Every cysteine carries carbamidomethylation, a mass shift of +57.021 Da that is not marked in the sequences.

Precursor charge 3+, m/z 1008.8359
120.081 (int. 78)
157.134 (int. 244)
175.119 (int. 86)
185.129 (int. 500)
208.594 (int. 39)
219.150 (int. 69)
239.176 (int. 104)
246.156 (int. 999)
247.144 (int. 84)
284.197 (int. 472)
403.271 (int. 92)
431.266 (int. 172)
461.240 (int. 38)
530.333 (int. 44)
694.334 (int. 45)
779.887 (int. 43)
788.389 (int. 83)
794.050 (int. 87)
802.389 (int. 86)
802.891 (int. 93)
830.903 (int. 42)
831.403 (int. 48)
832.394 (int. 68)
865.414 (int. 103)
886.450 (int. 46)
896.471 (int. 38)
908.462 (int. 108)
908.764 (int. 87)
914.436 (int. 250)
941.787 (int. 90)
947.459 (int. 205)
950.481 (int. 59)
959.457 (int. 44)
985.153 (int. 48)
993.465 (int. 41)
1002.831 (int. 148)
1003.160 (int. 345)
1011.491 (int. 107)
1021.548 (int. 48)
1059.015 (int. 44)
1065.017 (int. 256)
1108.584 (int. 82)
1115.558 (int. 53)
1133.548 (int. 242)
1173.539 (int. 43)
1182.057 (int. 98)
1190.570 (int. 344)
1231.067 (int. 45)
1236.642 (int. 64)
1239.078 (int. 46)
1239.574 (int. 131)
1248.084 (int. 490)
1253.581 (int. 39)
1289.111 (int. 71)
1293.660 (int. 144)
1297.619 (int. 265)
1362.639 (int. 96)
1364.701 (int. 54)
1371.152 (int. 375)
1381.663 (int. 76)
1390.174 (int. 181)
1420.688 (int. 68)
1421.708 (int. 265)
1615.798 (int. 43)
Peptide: ALVFVDNHDNQRGHGAGGASILTFWDAR
Conf.: secure, 99%
Theoretical neutral mass: 3023.4750 Da
Mass error: +3.6 ppm
Explained intensity: 91%
Backbone bonds with an ion: 24 of 27
Matched peaks: 120.081 is imm. F | 157.134 is a2+ | 175.119 is y1+ | 185.129 is b2+ | 219.150 is int VF-CO | 246.156 is y2+ | 247.144 is int VF | 284.197 is b3+ | 403.271 is a4+ | 431.266 is b4+ | 461.240 is int VFVD | 530.333 is b5+ | 694.334 is y5+ | 779.887 is y15++ | 802.389 is b14++ | 802.891 is b14++ isotope | 830.903 is b15++ | 831.403 is b15++ isotope | 886.450 is y17++ | 896.471 is b8+ | 908.462 is y7+ | 914.436 is b18-H2O++ | 947.459 is y26+++ | 950.481 is y18++ | 985.153 is y27+++ | 1002.831 is parent-H2O+++ | 1003.160 is parent-NH3+++ | 1011.491 is b9+ | 1021.548 is y8+ | 1059.015 is b21++ | 1065.017 is y20++ | 1108.584 is y9+ | 1115.558 is b22++ | 1133.548 is y21++ | 1182.057 is y22-NH3++ | 1190.570 is y22++ | 1236.642 is y11+ | 1239.078 is y23-H2O++ | 1239.574 is y23-NH3++ | 1248.084 is y23++ | 1253.581 is b11+ | 1289.111 is y24-NH3++ | 1293.660 is y12+ | 1297.619 is y24++ | 1362.639 is y25-NH3++ | 1364.701 is y13+ | 1371.152 is y25++ | 1381.663 is b26-NH3++ | 1390.174 is b26++ | 1420.688 is y26++ | 1421.708 is y14+ | 1615.798 is y16+

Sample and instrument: Organism: Homo sapiens. Conditions of this sample: material: stimulated saliva; extract: LysC and trypsin digest; method: nano-LC C18 reversed phase, Q Exactive HF, top12 DDA HCD. Protease: trypsin. Fragment ions were generated by HCD.